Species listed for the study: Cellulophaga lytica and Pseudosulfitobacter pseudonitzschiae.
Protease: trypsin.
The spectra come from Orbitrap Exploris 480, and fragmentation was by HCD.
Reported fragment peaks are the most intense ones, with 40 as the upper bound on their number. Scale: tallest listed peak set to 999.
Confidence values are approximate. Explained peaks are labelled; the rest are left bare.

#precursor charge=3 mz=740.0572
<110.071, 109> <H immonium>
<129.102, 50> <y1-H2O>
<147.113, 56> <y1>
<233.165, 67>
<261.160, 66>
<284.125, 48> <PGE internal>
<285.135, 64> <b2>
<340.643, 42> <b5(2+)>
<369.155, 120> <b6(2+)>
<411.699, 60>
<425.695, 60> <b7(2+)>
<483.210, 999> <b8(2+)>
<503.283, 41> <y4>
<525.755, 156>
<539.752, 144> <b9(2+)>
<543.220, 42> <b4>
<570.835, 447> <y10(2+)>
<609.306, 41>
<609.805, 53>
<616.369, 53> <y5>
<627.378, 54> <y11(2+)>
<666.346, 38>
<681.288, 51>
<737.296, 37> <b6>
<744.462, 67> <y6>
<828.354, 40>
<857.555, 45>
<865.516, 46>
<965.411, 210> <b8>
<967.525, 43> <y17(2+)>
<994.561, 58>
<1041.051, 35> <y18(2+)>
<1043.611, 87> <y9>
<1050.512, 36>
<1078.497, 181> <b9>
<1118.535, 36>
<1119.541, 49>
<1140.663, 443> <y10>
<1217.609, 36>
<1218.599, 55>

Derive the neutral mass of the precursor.
Result 2217.150 Da; calc: (m/z − 1.00728) × 3.

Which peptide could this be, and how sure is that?
#1 HFEEHGIDIPGEIKINLEK (very strong)

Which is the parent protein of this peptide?
Dihydrolipoyl dehydrogenase (Celly_3023, F0RCV8, Cellulophaga lytica), residues 88 to 106.

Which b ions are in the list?
b2, b4, b5, b6, b7, b8 and b9.

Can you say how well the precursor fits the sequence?
Compared with the calculated m/z (740.0549), the error amounts to +3.1 ppm.